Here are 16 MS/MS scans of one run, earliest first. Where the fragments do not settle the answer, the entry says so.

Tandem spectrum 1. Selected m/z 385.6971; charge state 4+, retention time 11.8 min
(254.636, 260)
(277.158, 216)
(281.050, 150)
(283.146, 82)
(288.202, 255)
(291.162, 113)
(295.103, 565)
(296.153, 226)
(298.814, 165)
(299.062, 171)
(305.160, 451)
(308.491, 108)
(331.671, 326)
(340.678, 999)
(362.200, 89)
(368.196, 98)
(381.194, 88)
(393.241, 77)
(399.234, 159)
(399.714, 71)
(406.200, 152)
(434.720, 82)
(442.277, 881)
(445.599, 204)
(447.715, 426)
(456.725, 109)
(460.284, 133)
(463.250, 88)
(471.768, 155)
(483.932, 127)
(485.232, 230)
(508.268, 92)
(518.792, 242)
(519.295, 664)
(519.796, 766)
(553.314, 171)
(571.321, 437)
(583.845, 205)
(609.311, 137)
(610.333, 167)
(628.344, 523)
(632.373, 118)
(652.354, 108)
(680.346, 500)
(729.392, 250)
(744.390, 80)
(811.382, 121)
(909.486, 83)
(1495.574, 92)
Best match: no reliable match

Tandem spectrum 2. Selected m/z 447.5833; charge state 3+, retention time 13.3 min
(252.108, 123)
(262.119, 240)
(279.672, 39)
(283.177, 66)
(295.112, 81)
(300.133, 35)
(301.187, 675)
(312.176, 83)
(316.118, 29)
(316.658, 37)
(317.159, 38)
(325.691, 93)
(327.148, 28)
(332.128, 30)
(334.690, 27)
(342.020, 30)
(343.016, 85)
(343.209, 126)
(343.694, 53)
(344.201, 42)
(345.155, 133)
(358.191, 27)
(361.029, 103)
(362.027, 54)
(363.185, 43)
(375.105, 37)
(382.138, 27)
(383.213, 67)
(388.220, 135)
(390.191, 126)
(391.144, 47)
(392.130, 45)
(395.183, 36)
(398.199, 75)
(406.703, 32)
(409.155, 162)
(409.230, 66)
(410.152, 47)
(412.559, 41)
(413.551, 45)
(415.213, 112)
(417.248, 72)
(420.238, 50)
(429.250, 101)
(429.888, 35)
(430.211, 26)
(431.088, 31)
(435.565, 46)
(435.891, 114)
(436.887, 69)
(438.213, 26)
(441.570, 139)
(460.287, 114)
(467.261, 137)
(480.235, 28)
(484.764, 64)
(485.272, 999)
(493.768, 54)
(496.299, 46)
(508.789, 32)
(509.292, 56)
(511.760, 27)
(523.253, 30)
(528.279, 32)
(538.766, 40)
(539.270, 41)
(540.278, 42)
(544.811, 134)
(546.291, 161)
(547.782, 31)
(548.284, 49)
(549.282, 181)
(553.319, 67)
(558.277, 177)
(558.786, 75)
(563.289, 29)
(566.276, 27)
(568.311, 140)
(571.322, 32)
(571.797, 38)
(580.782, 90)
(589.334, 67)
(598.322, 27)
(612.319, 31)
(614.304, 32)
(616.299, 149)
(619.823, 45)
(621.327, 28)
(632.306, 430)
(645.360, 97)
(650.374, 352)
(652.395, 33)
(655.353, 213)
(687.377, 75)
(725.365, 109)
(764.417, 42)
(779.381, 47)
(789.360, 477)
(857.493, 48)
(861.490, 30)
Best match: VVRADGGPESVVR
Reliability: toss-up
Peaks accounted for: 334.690: y(6)-H2O^2+, 343.694: y(6)^2+, 441.570: precursor-H2O^3+, 460.287: y(4), 563.289: y(11)-NH3^2+, 571.322: y(5)-H2O, 571.797: y(11)^2+, 589.334: y(5), 598.322: b(6), 612.319: y(12)-H2O^2+, 621.327: y(12)^2+, 655.353: b(7)
Further peaks fit a co-eluting peptide: NFM[+15.9949]PSPGK/2 at m/z 447.21, with 262.119: b(2), 301.187: y(3), 388.220: y(4), 409.155: b(3), 485.272: y(5), 632.306: y(6)

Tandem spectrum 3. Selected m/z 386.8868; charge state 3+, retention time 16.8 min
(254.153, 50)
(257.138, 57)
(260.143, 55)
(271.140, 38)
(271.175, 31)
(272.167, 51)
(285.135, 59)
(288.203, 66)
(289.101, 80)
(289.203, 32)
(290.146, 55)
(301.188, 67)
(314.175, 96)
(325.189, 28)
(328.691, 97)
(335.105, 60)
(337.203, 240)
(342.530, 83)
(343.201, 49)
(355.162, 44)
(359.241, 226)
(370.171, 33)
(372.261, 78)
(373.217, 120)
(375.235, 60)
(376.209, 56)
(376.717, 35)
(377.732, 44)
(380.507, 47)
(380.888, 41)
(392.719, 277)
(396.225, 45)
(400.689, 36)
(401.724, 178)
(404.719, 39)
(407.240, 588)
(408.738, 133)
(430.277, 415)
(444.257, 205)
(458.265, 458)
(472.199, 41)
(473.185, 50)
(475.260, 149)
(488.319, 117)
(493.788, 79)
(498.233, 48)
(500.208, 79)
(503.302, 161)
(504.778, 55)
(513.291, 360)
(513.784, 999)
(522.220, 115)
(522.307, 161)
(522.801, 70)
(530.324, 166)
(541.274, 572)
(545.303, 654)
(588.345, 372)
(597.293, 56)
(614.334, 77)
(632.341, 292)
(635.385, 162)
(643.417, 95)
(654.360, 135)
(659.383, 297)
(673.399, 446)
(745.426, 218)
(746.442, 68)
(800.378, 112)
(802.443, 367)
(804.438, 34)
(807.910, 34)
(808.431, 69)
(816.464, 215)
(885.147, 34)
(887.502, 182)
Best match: ATVAALEMKPK
Reliability: very likely
PTMs: none; Precursor error: -8.0 ppm; Matched intensity: 17%; Cleavages seen: 7 of 10; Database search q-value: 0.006; Source protein: Lipoprotein (MXAN_0530, Q1DEX4); Organism: Myxococcus xanthus
Peaks accounted for: 254.153: b(3)-H2O, 325.189: b(4)-H2O, 343.201: b(4), 372.261: y(3), 373.217: y(6)^2+, 380.888: precursor-H2O^3+, 396.225: b(5)-H2O, 408.738: y(7)^2+, 444.257: y(8)^2+, 493.788: y(9)^2+, 503.302: y(4), 614.334: y(5)-H2O, 632.341: y(5), 745.426: y(6), 816.464: y(7), 887.502: y(8)
Further peaks fit a co-eluting peptide: LQIEKDALAR/3 at m/z 386.23, with 359.241: y(3), 430.277: y(4), 545.303: y(5), 673.399: y(6), 802.443: y(7)

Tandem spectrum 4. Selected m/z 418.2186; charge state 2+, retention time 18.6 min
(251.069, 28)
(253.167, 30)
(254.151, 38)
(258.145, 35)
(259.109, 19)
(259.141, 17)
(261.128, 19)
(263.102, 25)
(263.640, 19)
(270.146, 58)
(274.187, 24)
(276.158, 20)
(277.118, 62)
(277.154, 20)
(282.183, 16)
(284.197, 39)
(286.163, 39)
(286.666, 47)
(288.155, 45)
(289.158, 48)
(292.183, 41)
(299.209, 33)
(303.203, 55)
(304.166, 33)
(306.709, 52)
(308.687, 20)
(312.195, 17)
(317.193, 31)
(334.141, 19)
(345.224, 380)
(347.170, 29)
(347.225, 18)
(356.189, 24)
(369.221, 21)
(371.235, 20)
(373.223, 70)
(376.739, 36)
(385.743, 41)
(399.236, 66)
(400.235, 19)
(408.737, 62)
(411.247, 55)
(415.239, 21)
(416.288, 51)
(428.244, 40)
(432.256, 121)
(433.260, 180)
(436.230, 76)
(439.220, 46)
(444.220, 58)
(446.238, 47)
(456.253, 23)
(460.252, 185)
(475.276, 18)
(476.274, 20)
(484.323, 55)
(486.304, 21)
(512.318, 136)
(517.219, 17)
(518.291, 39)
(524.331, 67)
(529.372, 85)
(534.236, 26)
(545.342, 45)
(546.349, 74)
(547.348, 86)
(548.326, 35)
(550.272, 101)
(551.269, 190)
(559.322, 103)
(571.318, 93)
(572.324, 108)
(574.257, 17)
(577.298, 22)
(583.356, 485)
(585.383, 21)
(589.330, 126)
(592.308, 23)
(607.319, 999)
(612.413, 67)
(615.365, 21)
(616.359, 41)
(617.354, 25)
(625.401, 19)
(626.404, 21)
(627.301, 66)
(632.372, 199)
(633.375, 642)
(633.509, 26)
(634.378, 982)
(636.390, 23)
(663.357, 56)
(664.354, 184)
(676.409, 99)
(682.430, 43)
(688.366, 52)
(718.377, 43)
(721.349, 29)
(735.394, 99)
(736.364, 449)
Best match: unassigned

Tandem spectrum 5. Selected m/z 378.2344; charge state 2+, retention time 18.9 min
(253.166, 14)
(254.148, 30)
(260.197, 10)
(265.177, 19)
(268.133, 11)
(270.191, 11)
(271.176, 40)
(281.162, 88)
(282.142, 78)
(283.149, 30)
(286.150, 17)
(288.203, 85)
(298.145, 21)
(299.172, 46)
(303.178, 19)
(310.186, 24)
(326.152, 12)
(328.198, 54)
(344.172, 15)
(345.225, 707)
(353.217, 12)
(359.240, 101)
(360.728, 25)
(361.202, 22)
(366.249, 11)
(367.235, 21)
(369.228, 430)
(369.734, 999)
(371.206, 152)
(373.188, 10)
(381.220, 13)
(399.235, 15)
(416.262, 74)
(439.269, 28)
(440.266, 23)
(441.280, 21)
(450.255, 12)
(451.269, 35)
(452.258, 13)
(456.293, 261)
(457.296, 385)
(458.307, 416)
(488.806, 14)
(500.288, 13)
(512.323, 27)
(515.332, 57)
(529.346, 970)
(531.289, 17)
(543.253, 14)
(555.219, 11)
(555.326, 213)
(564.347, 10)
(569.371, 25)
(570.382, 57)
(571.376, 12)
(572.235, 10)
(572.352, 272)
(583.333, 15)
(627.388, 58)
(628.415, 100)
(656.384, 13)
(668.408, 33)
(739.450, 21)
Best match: unidentified

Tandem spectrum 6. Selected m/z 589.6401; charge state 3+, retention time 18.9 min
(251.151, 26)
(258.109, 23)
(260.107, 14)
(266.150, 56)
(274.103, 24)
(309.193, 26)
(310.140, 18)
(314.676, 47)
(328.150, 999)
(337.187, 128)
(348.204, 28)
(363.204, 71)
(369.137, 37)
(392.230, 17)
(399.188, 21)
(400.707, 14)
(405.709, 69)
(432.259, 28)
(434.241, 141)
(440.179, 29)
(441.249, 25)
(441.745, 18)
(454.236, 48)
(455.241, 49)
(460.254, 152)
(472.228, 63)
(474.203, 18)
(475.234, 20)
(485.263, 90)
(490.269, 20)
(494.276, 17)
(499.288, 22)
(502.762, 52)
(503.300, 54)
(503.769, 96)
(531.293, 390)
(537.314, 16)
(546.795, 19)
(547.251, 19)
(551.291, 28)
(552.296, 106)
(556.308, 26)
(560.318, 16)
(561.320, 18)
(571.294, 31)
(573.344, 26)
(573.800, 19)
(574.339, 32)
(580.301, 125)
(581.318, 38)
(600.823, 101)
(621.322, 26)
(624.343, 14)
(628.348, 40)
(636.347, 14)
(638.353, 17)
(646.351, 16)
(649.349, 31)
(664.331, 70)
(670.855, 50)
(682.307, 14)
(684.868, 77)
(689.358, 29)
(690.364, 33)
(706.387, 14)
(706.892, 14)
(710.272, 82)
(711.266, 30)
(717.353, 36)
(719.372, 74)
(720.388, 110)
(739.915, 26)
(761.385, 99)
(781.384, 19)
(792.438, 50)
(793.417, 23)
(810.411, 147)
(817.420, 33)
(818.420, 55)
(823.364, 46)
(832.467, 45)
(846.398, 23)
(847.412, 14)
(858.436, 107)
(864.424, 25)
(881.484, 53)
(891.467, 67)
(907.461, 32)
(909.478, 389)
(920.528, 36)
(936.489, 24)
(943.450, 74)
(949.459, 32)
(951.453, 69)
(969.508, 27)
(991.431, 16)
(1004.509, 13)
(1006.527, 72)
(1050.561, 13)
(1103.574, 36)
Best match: unknown

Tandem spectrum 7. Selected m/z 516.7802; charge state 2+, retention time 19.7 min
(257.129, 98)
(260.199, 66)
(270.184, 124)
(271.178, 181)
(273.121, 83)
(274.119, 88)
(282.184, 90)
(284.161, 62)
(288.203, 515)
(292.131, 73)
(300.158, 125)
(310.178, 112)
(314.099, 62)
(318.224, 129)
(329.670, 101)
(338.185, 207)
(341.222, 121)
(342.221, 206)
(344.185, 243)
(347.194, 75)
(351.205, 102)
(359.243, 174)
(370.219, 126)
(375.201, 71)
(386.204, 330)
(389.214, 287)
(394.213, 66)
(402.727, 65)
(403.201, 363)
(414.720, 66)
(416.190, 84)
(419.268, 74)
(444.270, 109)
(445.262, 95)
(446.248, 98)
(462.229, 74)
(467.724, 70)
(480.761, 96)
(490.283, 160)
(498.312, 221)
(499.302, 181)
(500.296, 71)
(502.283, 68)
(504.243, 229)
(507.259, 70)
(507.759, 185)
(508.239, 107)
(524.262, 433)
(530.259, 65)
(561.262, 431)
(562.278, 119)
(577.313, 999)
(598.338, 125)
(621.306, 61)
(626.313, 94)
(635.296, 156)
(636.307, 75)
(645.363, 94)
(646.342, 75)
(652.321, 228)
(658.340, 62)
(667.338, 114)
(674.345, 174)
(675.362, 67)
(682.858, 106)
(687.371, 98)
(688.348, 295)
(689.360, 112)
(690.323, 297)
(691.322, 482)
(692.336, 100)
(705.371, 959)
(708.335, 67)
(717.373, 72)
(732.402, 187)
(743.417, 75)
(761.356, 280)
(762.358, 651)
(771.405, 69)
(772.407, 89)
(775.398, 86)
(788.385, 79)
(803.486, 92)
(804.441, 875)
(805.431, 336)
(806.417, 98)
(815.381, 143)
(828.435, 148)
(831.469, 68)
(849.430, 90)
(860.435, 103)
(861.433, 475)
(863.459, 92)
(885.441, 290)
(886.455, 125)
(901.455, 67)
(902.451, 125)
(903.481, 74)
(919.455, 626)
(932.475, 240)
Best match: EVVQSMLAR
Reliability: very likely
PTMs: none; Precursor error: +2.4 ppm; Matched intensity: 25%; Cleavages seen: 5 of 8; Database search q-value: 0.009; Source protein: HTH OST-type domain-containing protein (MXAN_0030, Q1DGB0); Organism: Myxococcus xanthus
Peaks accounted for: 310.178: b(3)-H2O, 344.185: y(6)-H2O^2+, 359.243: y(3), 394.213: y(7)-NH3^2+, 402.727: y(7)^2+, 403.201: SMLA internal, 490.283: y(4), 577.313: y(5), 687.371: y(6)-H2O, 688.348: y(6)-NH3, 705.371: y(6), 804.441: y(7)
Further peaks fit a co-eluting peptide: VAVAWEEAR/2 at m/z 515.77, with 270.184: b(3), 341.222: b(4), 375.201: y(3), 504.243: y(4), 690.323: y(5), 761.356: y(6)

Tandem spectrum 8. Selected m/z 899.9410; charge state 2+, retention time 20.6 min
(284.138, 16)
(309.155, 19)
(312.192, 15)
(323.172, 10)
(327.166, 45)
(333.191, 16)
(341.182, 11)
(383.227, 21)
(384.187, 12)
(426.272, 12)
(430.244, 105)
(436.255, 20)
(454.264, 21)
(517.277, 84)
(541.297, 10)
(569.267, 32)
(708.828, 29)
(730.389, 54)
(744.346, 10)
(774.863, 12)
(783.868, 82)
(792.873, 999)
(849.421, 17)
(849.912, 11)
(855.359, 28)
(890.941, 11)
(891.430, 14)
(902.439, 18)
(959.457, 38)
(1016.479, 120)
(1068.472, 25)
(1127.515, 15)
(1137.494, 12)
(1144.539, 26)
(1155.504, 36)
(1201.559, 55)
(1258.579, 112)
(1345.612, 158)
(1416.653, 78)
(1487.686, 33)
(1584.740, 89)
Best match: unassigned
A peptide near this m/z would explain some peaks: TLPAASGGQGGGNGGVSPWK/2 at m/z 899.45, with 312.192: b(3), 333.191: y(2), 383.227: b(4), 430.244: y(3), 454.264: b(5), 517.277: y(4), 541.297: b(6), 730.389: y(7)

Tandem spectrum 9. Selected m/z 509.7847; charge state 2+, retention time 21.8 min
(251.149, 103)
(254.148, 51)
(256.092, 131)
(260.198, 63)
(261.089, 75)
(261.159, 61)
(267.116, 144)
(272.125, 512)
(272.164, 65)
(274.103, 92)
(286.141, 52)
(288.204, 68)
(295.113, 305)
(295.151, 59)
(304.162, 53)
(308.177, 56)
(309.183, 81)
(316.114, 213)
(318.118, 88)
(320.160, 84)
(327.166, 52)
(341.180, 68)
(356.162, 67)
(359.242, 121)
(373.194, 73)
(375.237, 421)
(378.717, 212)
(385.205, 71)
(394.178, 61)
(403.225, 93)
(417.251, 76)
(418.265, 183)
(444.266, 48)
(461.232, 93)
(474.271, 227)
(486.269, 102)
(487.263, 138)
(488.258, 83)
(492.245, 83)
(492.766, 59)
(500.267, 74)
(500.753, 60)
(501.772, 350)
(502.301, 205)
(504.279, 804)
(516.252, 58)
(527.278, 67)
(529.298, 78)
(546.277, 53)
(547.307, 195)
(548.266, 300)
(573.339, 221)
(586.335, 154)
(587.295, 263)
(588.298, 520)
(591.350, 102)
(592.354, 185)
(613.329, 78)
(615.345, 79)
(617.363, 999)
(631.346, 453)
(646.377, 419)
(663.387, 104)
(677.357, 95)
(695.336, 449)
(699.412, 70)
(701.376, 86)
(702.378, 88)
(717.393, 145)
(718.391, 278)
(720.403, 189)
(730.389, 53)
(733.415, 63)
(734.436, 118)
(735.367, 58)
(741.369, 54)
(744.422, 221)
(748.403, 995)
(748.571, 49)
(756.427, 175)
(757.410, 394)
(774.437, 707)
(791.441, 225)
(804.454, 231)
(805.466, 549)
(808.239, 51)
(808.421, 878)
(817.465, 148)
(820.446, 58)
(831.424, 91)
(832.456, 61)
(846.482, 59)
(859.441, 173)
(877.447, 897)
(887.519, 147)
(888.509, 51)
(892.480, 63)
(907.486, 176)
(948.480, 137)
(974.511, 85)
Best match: MIQVEGLTK
Reliability: very likely
PTMs: none; Precursor error: +1.9 ppm; Matched intensity: 14%; Cleavages seen: 5 of 8; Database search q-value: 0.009; Source protein: ABC transporter, ATP-binding protein (MXAN_1547, Q1DC24); Organism: Myxococcus xanthus
Peaks accounted for: 356.162: b(3)-NH3, 373.194: b(3), 378.717: y(7)-H2O^2+, 418.265: y(4), 444.266: y(8)^2+, 529.298: y(5)-H2O, 547.307: y(5), 646.377: y(6), 756.427: y(7)-H2O, 757.410: y(7)-NH3, 774.437: y(7), 887.519: y(8)
Further peaks fit a co-eluting peptide: AAEMLESLR/2 at m/z 510.26, with 272.125: b(3), 288.204: y(2), 375.237: y(3), 504.279: y(4), 516.252: b(5), 617.363: y(5), 748.403: y(6), 877.447: y(7), 948.480: y(8)

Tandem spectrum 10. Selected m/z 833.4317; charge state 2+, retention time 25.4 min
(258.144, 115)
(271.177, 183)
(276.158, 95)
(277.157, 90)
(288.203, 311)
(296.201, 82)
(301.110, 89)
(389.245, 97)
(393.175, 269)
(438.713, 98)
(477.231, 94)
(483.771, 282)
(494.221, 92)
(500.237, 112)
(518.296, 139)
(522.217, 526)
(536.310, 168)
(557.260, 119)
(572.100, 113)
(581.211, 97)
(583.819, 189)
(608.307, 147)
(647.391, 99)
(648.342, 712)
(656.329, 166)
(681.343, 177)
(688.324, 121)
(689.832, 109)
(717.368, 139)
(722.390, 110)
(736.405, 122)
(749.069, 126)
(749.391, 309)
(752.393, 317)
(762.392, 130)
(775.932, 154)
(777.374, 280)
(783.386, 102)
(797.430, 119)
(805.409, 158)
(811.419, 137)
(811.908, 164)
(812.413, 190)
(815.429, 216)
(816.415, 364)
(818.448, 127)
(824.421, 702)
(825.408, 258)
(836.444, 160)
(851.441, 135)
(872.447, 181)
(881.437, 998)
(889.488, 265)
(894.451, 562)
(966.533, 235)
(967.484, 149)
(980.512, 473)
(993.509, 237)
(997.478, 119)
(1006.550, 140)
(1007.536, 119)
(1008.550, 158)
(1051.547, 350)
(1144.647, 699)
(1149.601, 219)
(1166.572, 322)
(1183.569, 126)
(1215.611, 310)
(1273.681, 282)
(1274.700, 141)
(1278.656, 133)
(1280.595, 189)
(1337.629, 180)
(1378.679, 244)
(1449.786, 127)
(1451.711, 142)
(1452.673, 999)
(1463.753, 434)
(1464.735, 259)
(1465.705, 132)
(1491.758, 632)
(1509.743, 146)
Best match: no peptide assigned

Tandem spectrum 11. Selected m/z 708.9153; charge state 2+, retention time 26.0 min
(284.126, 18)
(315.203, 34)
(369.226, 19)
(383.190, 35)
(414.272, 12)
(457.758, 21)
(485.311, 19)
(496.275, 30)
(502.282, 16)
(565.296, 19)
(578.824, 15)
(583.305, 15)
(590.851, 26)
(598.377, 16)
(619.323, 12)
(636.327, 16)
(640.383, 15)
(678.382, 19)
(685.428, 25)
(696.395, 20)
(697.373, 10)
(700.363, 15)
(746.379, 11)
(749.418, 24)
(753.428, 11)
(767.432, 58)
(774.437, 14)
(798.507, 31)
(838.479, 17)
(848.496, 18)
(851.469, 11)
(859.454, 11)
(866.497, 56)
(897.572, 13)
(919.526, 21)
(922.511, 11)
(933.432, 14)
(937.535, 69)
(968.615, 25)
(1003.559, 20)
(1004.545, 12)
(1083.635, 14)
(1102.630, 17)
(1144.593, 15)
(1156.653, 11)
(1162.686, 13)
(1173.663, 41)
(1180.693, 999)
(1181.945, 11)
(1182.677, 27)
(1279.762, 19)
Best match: RPELEKALVAYK
Reliability: long shot
Peaks accounted for: 753.428: b(6), 919.526: b(8)-H2O, 937.535: b(8)

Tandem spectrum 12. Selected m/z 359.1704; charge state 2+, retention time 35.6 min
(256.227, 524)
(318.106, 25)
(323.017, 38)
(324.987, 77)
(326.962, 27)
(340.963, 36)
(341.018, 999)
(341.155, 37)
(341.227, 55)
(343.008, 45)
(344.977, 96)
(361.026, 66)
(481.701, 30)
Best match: unidentified

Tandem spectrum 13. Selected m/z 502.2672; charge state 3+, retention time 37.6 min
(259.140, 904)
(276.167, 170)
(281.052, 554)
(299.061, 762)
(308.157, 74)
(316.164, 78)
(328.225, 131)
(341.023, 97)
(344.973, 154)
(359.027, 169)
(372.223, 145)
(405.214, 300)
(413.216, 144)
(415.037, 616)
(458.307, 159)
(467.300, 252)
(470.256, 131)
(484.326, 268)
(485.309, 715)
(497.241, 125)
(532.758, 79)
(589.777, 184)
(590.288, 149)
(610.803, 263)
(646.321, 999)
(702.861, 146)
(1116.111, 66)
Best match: no peptide assigned

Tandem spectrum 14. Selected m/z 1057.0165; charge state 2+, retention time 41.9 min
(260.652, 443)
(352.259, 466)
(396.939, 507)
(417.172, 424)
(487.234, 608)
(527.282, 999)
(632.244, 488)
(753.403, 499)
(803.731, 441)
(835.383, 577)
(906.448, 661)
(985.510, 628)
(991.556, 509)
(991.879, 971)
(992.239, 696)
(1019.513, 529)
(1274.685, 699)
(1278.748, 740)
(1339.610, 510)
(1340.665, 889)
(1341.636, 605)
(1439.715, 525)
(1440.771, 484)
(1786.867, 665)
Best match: unidentified

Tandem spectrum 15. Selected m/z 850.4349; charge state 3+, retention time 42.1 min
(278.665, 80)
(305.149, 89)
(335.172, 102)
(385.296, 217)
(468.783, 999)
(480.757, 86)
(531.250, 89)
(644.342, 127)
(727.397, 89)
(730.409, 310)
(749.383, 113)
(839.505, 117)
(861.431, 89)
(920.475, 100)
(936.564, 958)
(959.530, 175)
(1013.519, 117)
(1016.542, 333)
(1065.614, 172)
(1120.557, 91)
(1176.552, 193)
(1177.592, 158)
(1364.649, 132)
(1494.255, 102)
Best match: ILPGGTAFITDVGMC[+57.0215]GPLDSVIGMK
Reliability: very likely
PTMs: carbamidomethylation on C15; Precursor error: +3.5 ppm; Matched intensity: 21%; Cleavages seen: 6 of 24; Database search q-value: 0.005; Source protein: Metallophosphoesterase (MXAN_2977, Q1D837); Organism: Myxococcus xanthus
Peaks accounted for: 335.172: y(3), 749.383: y(7), 959.530: y(9), 1016.542: y(10), 1176.552: y(11), 1364.649: y(13)

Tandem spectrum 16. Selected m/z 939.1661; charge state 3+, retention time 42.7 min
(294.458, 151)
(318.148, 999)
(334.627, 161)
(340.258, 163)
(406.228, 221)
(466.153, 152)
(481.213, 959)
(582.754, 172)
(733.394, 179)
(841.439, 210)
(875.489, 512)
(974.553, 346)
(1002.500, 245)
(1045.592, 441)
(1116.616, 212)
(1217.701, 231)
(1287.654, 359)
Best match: ILLYDDPTAGLDPLTTAAVNEIITTGK
Reliability: very likely
PTMs: none; Precursor error: -4.9 ppm; Matched intensity: 44%; Cleavages seen: 8 of 26; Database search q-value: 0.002; Source protein: ABC transporter, ATP-binding protein (MXAN_7226, Q1CW84); Organism: Myxococcus xanthus
Peaks accounted for: 340.258: b(3), 406.228: y(4), 875.489: y(8), 974.553: y(9), 1002.500: b(9), 1045.592: y(10), 1116.616: y(11), 1287.654: b(12)

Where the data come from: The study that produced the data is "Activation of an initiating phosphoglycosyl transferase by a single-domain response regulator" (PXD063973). The sample material stems from Myxococcus xanthus DK 1622. Recorded for this sample: strain: DK1622 background; material: cells. Proteolysis was carried out with trypsin. Instrument: Orbitrap Exploris 480; fragmentation: HCD.